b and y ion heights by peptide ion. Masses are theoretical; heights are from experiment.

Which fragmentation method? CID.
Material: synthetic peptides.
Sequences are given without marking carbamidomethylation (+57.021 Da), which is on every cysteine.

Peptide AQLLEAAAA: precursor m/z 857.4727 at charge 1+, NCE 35
432.209/1 (y5)
555.314/4 (b5)
626.351/10 (b6)
658.377/2 (y7)
697.388/46 (b7)
768.425/100 (b8)
786.436/1 (y8)

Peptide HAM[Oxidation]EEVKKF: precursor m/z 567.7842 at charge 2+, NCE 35
209.103/4 (b2)
294.181/15 (y2)
356.139/1 (b3)
422.276/4 (y3)
463.736/3 (y7++)
485.181/100 (b4)
499.255/4 (y8++)
521.345/17 (y4)
614.224/12 (b5)
650.387/7 (y5)
713.292/33 (b6)
779.430/8 (y6)
841.387/31 (b7)
926.465/14 (y7)
997.502/6 (y8)

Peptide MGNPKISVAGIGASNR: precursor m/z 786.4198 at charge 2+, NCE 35
303.112/3 (b3)
376.194/3 (y3)
400.165/4 (b4)
414.226/1 (b8++)
447.231/4 (y4)
449.744/1 (b9++)
466.251/1 (y10++)
478.255/1 (b10++)
504.252/22 (y5)
522.793/2 (y11++)
528.260/6 (b5)
563.308/2 (b12++)
586.841/5 (y12++)
598.826/3 (b13++)
617.337/7 (y6)
635.367/59 (y13++)
641.344/27 (b6)
642.342/8 (b14++)
674.358/36 (y7)
692.389/12 (y14++)
699.364/4 (b15++)
720.900/6 (y15++)
728.376/13 (b7)
745.395/45 (y8)
827.444/10 (b8)
844.464/16 (y9)
898.482/13 (b9)
931.496/100 (y10)
955.503/3 (b10)
1044.580/51 (y11)
1068.587/10 (b11)
1125.609/4 (b12)
1172.675/7 (y12)
1196.646/5 (b13)
1269.727/10 (y13)
1283.678/2 (b14)
1397.721/3 (b15)

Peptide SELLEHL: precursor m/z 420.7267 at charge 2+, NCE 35
217.082/57 (b2)
269.161/4 (y2)
312.689/4 (y5++)
330.166/23 (b3)
355.179/3 (b6++)
377.211/2 (y6++)
398.203/20 (y3)
443.250/7 (b4)
511.287/33 (y4)
572.293/2 (b5)
624.372/100 (y5)
709.352/4 (b6)